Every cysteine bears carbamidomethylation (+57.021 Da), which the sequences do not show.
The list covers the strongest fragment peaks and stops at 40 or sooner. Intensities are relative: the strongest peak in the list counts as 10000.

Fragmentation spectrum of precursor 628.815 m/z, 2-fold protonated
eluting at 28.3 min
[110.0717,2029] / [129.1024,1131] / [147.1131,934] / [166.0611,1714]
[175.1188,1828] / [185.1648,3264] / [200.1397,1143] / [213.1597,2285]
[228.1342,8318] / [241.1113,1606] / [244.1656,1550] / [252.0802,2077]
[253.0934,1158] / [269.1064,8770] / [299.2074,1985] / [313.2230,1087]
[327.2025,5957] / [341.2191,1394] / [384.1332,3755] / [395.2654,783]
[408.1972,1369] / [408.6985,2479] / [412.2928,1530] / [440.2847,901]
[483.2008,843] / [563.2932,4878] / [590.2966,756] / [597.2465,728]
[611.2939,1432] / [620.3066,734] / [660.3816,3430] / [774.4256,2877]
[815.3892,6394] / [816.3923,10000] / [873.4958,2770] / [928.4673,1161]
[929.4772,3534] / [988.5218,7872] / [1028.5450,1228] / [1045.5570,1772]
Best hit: MHDVNPFLQR (confidence 99%)
Modified residues: none
Formula: C55H85N17O15S
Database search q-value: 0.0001
Taxon: Psylliodes chrysocephalus
Measured neutral mass: 1255.615 Da
Residues whose order the peaks leave open: P6-Q9
Explained peaks: 110.0717: imm H | 175.1188: y1 | 241.1113: a2 | 269.1064: b2 | 384.1332: b3 | 483.2008: b4 | 563.2932: y9++ | 597.2465: b5 | 660.3816: y5 | 774.4256: y6 | 873.4958: y7 | 988.5218: y8
Probable co-eluting peptide: GGIVLPEQAQDK [z=2] - 147.1131: y1 | 228.1342: b3 | 327.2025: b4 | 440.2847: b5 | 815.3892: y7 | 928.4673: y8

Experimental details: The material is from Psylliodes chrysocephalus. Sample conditions: material: whole body, adult females (pool of 4). The digesting enzyme was trypsin. Mass spectrometer Q Exactive, fragmentation HCD.